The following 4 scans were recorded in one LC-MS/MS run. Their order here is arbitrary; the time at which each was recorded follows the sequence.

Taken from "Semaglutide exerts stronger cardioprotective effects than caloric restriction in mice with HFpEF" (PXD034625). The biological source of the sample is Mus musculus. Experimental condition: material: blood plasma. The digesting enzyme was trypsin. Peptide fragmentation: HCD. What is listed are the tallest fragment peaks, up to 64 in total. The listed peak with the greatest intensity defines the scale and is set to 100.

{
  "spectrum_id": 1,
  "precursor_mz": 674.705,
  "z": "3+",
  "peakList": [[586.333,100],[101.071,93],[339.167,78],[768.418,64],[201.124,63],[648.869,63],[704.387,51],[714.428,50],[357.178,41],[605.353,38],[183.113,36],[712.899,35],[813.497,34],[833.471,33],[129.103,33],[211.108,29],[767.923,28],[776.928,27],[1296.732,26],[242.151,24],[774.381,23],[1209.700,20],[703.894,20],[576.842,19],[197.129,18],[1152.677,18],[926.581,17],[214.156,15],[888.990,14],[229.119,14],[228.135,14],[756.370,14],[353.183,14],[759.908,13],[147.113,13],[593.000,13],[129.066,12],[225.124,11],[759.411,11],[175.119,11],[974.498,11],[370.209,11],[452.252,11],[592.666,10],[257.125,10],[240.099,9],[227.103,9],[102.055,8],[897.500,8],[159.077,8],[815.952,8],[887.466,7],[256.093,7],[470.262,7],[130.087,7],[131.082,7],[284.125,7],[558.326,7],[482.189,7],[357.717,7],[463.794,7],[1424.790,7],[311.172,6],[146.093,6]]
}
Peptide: EVQLQQSGPELVKPGAS[Formyl]VK
Est. probability: 85%
Close rivals: other - 15%
Matched peaks: {"101.071": "imm Q", "102.055": "a1", "129.066": "int GA", "129.103": "y1-H2O", "130.087": "y1-NH3", "147.113": "y1", "201.124": "a2", "211.108": "b2-H2O", "214.156": "int QL-CO", "227.103": "int PE", "228.135": "int VQ", "229.119": "b2", "242.151": "int QL", "257.125": "int QQ", "284.125": "int GPE", "339.167": "b3-H2O", "357.178": "b3", "357.717": "y7^2", "452.252": "b4-H2O", "463.794": "y9^2", "470.262": "b4", "576.842": "y11^2", "586.333": "y6", "605.353": "y12^2", "648.869": "y13^2", "703.894": "y14-H2O^2", "704.387": "y14-NH3^2", "712.899": "y14^2", "714.428": "y7", "767.923": "y15-H2O^2", "768.418": "y15-NH3^2", "776.928": "y15^2", "813.497": "y8", "833.471": "y16^2", "888.990": "y17-NH3^2", "897.500": "y17^2", "926.581": "y9", "1152.677": "y11", "1209.700": "y12", "1296.732": "y13", "1424.790": "y14"}
RT: 27.8 min

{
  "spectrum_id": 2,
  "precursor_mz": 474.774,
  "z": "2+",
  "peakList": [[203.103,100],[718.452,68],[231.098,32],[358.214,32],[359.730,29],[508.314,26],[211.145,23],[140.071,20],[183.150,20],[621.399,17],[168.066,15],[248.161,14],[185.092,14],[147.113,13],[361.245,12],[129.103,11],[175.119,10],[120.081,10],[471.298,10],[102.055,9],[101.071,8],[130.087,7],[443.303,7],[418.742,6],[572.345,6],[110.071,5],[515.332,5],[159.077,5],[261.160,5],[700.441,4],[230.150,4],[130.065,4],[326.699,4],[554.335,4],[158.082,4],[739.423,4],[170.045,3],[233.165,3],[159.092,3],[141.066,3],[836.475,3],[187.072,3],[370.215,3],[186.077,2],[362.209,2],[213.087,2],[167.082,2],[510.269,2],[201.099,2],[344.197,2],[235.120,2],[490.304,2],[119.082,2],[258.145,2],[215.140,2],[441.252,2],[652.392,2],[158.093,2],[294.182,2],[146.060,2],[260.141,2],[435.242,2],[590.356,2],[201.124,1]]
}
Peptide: TEPLFLTK
Est. probability: 99%
Close rivals: -
Matched peaks: {"102.055": "imm E", "120.081": "imm F", "129.103": "y1-H2O", "130.087": "y1-NH3", "147.113": "y1", "183.150": "int PL-CO", "203.103": "a2", "211.145": "int PL", "213.087": "b2-H2O", "215.140": "int LT", "230.150": "y2-H2O", "231.098": "b2", "233.165": "int LF-CO", "248.161": "y2", "261.160": "int LF", "344.197": "int FLT-H2O", "358.214": "int PLF", "359.730": "y6^2", "361.245": "y3", "362.209": "int FLT", "471.298": "int PLFL", "490.304": "y4-H2O", "508.314": "y4", "572.345": "int PLFLT", "621.399": "y5", "700.441": "y6-H2O", "718.452": "y6"}
RT: 33.5 min

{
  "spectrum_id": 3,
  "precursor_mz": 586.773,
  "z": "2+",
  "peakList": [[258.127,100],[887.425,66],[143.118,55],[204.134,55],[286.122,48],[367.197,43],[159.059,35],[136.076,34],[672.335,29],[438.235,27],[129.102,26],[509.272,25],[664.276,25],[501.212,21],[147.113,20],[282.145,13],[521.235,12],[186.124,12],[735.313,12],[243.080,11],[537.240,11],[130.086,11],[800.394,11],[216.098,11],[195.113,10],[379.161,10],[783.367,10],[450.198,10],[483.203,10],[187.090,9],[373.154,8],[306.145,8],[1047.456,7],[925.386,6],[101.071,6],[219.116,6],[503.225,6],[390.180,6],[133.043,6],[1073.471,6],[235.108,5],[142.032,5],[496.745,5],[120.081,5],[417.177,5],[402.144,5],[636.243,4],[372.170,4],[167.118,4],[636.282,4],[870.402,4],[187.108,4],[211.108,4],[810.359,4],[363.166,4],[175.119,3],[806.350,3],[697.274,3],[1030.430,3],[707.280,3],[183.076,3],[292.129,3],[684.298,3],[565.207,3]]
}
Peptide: [Delta:H(2)C(2)]-VC[Carbamidomethyl]SQYAAYGK
Est. probability: 90%
Close rivals: -
Matched peaks: {"101.071": "imm Q", "129.102": "y1-H2O", "130.086": "y1-NH3", "133.043": "imm C(cam)", "136.076": "imm Y", "147.113": "y1", "186.124": "y2-H2O", "187.108": "y2-NH3", "204.134": "y2", "216.098": "int SQ", "235.108": "int YA", "258.127": "a2", "286.122": "b2", "292.129": "int QY", "306.145": "int YAA", "363.166": "int QYA", "367.197": "y3", "373.154": "b3", "379.161": "int SQY", "438.235": "y4", "450.198": "int SQYA", "483.203": "b4-H2O", "501.212": "b4", "509.272": "y5", "636.282": "a5", "664.276": "b5", "672.335": "y6", "735.313": "b6", "783.367": "y7-NH3", "800.394": "y7", "806.350": "b7", "870.402": "y8-NH3", "887.425": "y8", "1030.430": "y9-NH3", "1047.456": "y9"}
RT: 25.0 min

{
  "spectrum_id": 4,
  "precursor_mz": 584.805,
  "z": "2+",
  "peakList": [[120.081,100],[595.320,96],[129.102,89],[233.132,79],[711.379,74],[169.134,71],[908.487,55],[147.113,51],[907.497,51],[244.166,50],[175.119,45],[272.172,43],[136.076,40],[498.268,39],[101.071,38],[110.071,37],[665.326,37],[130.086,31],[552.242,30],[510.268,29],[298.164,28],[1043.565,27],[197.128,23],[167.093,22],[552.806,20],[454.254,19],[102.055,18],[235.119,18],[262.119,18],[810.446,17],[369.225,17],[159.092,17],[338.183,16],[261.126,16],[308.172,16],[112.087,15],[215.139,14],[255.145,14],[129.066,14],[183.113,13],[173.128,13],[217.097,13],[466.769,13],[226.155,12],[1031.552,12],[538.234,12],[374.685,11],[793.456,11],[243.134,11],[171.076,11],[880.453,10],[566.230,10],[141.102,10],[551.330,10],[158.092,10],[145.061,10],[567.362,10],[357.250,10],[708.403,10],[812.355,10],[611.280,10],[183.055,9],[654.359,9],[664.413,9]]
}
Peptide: M[Oxidation]IDELH[Carbamidomethyl]LPK
Est. probability: 90%
Close rivals: -
Matched peaks: {"102.055": "imm E", "110.071": "imm H", "129.102": "y1-H2O", "130.086": "y1-NH3", "147.113": "y1", "197.128": "b2-CH4SO", "226.155": "y2-H2O", "233.132": "a2", "244.166": "y2", "261.126": "b2", "357.250": "y3", "551.330": "y4", "552.242": "int DELH[Carbamidomethyl]", "552.806": "prec-CH4SO^2", "664.413": "y5", "793.456": "y6", "812.355": "b6", "908.487": "y7"}
RT: 26.1 min